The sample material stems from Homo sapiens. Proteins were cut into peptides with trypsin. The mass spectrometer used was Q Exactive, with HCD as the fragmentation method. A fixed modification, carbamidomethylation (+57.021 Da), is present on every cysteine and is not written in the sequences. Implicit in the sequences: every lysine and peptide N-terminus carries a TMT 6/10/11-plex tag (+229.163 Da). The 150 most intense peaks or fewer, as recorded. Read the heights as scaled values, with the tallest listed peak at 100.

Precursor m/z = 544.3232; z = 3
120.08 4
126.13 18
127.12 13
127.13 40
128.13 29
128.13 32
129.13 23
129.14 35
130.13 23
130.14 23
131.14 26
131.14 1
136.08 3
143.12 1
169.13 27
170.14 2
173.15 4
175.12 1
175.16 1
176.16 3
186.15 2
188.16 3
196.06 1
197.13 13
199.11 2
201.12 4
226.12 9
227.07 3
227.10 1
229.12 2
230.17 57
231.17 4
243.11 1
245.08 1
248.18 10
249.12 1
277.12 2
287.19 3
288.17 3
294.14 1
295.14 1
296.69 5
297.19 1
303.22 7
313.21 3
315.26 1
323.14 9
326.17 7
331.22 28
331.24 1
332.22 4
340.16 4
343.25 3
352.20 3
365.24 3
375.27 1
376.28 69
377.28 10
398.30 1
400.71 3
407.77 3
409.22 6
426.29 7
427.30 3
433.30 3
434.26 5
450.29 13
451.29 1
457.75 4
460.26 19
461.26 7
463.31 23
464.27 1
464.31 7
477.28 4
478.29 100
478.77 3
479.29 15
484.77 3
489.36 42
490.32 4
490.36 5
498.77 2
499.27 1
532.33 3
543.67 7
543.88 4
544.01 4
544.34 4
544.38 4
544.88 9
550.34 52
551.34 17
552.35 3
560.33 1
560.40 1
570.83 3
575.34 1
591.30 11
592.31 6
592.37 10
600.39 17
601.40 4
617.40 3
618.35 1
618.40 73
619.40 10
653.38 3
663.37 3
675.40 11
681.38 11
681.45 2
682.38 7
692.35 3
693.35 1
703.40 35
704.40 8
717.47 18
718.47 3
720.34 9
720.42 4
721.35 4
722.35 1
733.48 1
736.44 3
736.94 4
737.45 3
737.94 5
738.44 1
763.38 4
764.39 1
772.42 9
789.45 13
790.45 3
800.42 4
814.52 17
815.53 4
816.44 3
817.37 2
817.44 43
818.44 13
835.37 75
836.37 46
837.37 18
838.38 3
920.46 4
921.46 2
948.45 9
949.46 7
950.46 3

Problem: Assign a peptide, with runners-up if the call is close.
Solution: {"TFPQNPVELK": "confident"}

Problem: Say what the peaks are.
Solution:
120.08: imm F
126.13: reporter ion
127.12: reporter ion
127.13: reporter ion
128.13: reporter ion
128.13: reporter ion
129.13: reporter ion
129.14: reporter ion
130.13: reporter ion
130.14: reporter ion
131.14: reporter ion
131.14: reporter ion
169.13: PV-CO internal
170.14: PV-CO internal isotope
197.13: PV internal
201.12: VE-CO internal
226.12: PQ internal
229.12: VE internal
230.17: cleaved tag
231.17: cleaved tag isotope
243.11: QN internal
303.22: a1
326.17: PVE internal
331.22: b1
332.22: b1 isotope
340.16: PQN internal
376.28: y1
377.28: y1 isotope
407.77: y5 2+
450.29: a2
451.29: a2 isotope
478.29: b2
479.29: b2 isotope
489.36: y2
490.36: y2 isotope
575.34: b3
600.39: y3-H2O
601.40: y3-H2O isotope
618.40: y3
619.40: y3 isotope
675.40: a4
703.40: b4
704.40: b4 isotope
717.47: y4
718.47: y4 isotope
789.45: a5
790.45: a5 isotope
800.42: b5-NH3
814.52: y5
815.53: y5 isotope
817.44: b5
818.44: b5 isotope
Probably mixed in: TEMEDLMSSK (3+), giving b2 460.26, y2 463.31, y3 550.34, b3 591.30, y4 681.38, b4 720.34, b5 835.37, b6 948.45